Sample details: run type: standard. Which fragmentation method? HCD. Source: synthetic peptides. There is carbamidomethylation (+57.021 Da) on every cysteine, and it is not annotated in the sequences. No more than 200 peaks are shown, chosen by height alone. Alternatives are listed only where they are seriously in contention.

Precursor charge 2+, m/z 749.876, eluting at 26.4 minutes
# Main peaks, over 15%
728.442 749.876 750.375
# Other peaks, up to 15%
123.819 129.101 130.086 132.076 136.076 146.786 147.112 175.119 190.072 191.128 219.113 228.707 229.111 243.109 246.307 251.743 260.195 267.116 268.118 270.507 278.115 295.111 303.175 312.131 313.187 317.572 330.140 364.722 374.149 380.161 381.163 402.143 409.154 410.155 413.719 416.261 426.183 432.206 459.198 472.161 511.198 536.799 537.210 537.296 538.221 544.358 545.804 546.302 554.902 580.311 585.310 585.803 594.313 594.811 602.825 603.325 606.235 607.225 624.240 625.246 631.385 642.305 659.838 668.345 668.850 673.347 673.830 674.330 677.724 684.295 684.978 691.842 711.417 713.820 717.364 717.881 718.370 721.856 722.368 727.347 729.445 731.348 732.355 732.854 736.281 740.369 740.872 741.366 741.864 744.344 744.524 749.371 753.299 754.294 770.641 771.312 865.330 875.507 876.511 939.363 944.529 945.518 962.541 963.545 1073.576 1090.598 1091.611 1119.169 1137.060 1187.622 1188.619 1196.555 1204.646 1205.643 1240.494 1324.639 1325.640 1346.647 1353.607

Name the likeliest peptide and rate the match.
YMNQSFPSKLQR
Certainty: 99%

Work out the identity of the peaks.
136.076 (immonium Y) | 175.119 (y1) | 243.109 (int(NQ)) | 267.116 (a2) | 268.118 (a2 isotope) | 295.111 (b2) | 303.175 (y2) | 312.131 (int(NQS-H2O)) | 313.187 (int(PSK)) | 330.140 (int(NQS)) | 364.722 (y6 2+) | 374.149 (int(MNQ)) | 409.154 (b3) | 410.155 (b3 isotope) | 416.261 (y3) | 536.799 (y9-H2O 2+) | 537.210 (b4) | 537.296 (y9-NH3 2+) | 544.358 (y4) | 545.804 (y9 2+) | 546.302 (y9 2+ isotope) | 594.313 (y10-NH3 2+) | 594.811 (y10-NH3 2+ isotope) | 602.825 (y10 2+) | 603.325 (y10 2+ isotope) | 606.235 (b5-H2O) | 607.225 (b5-NH3) | 624.240 (b5) | 625.246 (b5 isotope) | 631.385 (y5) | 659.838 (y11-NH3 2+) | 668.345 (y11 2+) | 668.850 (y11 2+ isotope) | 711.417 (y6-NH3) | 728.442 (y6) | 729.445 (y6 isotope) | 740.872 (prec-H2O 2+) | 741.366 (prec-NH3 2+) | 741.864 (prec-NH3 2+ isotope) | 749.876 (prec 2+) | 750.375 (prec 2+ isotope) | 753.299 (b6-H2O) | 771.312 (b6) | 875.507 (y7) | 876.511 (y7 isotope) | 944.529 (y8-H2O) | 945.518 (y8-NH3) | 962.541 (y8) | 963.545 (y8 isotope) | 1073.576 (y9-NH3) | 1090.598 (y9) | 1091.611 (y9 isotope) | 1187.622 (y10-NH3) | 1188.619 (y10-NH3 isotope) | 1204.646 (y10) | 1205.643 (y10 isotope) | 1324.639 (b11) | 1325.640 (b11 isotope)

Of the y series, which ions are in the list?
y1, y2, y3, y4, y5, y6, y7, y8, y9, y10 and y11.

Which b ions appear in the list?
b2, b3, b4, b5, b6 and b11.

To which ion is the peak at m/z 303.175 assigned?
m/z 303.175 is assigned as y2, that is, the last 2 residues (QR), charge 1+.